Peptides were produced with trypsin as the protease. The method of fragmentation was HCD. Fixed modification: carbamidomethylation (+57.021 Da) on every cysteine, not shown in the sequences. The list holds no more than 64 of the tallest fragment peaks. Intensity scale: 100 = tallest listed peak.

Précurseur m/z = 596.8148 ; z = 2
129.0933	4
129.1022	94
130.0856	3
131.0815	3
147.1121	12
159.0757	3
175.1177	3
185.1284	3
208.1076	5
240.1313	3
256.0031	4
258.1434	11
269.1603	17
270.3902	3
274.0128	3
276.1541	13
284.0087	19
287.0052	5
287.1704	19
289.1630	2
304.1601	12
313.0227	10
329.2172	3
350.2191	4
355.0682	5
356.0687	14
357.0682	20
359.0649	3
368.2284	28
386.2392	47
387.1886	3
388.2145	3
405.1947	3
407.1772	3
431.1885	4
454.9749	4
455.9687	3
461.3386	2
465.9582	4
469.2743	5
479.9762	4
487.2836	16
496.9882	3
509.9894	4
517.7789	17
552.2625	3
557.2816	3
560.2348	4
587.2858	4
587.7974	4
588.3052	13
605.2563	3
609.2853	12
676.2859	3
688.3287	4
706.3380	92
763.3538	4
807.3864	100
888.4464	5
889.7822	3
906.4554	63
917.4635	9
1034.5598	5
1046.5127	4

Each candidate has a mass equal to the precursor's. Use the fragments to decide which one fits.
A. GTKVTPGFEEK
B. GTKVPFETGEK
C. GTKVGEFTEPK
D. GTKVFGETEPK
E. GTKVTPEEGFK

GTKVTPGFEEK, option A.

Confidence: very high, 99%
Ions assigned:
129.1022: y1-H2O
130.0856: y1-NH3
131.0815: a2
147.1121: y1
159.0757: b2
258.1434: y2-H2O
269.1603: b3-H2O
276.1541: y2
287.1704: b3
329.2172: internal TKV
368.2284: b4-H2O
386.2392: b4
387.1886: y3-H2O
405.1947: y3
431.1885: internal PGFE
469.2743: b5-H2O
487.2836: b5
517.7789: y9++
552.2625: y4
560.2348: internal PGFEE
588.3052: precursor-NH3++
609.2853: y5
688.3287: y6-H2O
706.3380: y6
807.3864: y7
888.4464: y8-H2O
906.4554: y8
917.4635: b9
1034.5598: y9
1046.5127: b10